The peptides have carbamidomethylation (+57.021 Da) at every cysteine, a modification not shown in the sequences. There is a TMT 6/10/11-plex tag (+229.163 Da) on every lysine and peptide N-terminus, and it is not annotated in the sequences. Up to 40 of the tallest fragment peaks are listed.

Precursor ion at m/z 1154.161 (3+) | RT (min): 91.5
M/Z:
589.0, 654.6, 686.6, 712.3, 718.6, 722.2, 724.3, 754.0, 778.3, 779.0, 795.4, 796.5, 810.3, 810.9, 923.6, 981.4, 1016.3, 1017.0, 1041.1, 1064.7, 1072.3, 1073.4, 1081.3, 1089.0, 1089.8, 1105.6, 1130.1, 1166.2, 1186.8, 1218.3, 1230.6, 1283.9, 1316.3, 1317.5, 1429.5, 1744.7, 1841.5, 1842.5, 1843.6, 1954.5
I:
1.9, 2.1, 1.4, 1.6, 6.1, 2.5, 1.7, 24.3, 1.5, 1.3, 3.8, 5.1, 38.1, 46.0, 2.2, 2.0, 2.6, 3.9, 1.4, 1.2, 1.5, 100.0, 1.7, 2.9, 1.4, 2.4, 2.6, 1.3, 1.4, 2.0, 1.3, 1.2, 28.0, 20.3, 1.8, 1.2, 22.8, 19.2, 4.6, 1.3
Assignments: 654.6 b_10++ | 718.6 b_11++ | 754.0 b_12++ | 795.4 b_5+ | 810.9 b_13++ | 923.6 b_15++ | 1017.0 b_17++ | 1073.4 b_18++ | 1218.3 y_11-H3PO4+ | 1316.3 y_11+ | 1317.5 y_11+ isotope | 1841.5 y_16+ | 1842.5 y_16+ isotope
Peptide call: M[Oxidation]LPHAPGVQMQAIPEDAIPEES[Phospho]GDEDEDD
Match probability: 0.85
Also possible: none in contention
PTMs: oxidation on M1 and phosphorylation on S22; Elemental formula: C138[13C]4H220N34[15N]O59PS2; Explained intensity: 76%; Taxon: Homo sapiens; Specificity: one end was not made by the enzyme; Stretches of unproven order: M1-A5, P6-M10, P14-E15, D16-A17, P19-D29

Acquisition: Species of origin: Homo sapiens. The sample: strain: HEK293T; material: cells; extract: phosphopeptide enrichment (Fe-NTA); fraction: 5. The sample was digested using trypsin. Note that the data were acquired on Orbitrap Fusion Lumos with CID fragmentation. Fragment masses are of low resolution, good to about 0.5 m/z.